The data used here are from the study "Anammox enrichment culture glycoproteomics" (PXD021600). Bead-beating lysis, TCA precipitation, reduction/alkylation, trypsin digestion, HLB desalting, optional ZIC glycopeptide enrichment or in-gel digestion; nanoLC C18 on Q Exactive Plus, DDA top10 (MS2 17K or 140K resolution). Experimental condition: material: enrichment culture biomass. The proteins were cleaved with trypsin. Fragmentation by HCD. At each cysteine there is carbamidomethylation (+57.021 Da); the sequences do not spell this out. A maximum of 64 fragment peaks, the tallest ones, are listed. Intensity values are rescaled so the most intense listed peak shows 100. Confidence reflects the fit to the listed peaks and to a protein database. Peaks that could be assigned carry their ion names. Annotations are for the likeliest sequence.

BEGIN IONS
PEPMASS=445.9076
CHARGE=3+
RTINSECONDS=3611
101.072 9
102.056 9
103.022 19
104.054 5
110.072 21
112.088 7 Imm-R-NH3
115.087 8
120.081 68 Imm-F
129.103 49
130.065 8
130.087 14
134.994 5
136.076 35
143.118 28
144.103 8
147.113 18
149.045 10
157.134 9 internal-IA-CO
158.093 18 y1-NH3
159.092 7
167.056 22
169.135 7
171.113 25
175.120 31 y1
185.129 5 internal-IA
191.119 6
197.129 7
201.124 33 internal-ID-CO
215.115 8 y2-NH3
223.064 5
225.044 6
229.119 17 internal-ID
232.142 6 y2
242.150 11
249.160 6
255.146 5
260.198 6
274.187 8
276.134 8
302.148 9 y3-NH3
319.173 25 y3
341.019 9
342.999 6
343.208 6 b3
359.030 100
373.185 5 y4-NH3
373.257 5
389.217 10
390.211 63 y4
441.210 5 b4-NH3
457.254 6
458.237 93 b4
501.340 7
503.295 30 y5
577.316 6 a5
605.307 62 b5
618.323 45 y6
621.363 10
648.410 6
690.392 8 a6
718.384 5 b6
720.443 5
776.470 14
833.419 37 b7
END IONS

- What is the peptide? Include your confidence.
  RSVDFIDIASGR (very strong, 99%)

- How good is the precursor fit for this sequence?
  That is an error of +5.0 ppm, since the calculated m/z is 445.9054.